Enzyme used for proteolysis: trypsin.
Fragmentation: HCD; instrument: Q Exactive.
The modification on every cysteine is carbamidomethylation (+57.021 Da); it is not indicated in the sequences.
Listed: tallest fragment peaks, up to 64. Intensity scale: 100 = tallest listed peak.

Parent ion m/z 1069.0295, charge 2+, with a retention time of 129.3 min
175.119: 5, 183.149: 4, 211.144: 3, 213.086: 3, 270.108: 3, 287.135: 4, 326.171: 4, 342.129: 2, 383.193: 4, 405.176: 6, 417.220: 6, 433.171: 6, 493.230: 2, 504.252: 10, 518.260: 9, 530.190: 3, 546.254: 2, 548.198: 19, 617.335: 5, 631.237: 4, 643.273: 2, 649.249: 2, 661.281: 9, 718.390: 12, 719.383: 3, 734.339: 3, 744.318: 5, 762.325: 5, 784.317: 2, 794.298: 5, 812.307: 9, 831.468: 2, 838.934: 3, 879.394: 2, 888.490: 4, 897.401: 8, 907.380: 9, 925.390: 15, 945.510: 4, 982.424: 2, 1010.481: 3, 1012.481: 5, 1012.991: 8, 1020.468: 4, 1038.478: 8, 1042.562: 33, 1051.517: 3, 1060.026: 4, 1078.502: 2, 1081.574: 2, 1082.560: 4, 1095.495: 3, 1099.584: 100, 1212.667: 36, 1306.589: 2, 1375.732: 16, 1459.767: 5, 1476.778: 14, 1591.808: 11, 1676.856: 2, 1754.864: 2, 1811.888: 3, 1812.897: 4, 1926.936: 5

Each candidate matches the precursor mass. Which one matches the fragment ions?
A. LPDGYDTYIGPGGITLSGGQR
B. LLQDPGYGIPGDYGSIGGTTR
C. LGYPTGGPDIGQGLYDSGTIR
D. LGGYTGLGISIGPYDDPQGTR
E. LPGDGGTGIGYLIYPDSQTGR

Candidate A.

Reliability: 0.99
Peaks accounted for: y1 = 175.119 | a2 = 183.149 | b2 = 211.144 | PD internal = 213.086 | PDG internal = 270.108 | b3 = 326.171 | b4 = 383.193 | y4 = 417.220 | PDGY internal = 433.171 | DTYI internal = 493.230 | y5 = 504.252 | a5 = 518.260 | b5 = 546.254 | PDGYD internal = 548.198 | y6 = 617.335 | b6-H2O = 643.273 | PDGYDT internal = 649.249 | b6 = 661.281 | y7 = 718.390 | a7 = 734.339 | b7-H2O = 744.318 | b7 = 762.325 | y8 = 831.468 | y9 = 888.490 | a8 = 897.401 | b8-H2O = 907.380 | b8 = 925.390 | y10 = 945.510 | a9 = 1010.481 | y20²⁺ = 1012.481 | y20²⁺ M+1 = 1012.991 | b9-H2O = 1020.468 | b9 = 1038.478 | y11 = 1042.562 | parent-H2O²⁺ = 1060.026 | y12-H2O = 1081.574 | y12-NH3 = 1082.560 | b10 = 1095.495 | y12 = 1099.584 | y13 = 1212.667 | b13 = 1306.589 | y14 = 1375.732 | y15 = 1476.778 | y16 = 1591.808 | y17 = 1754.864 | y18 = 1811.888 | y18 M+1 = 1812.897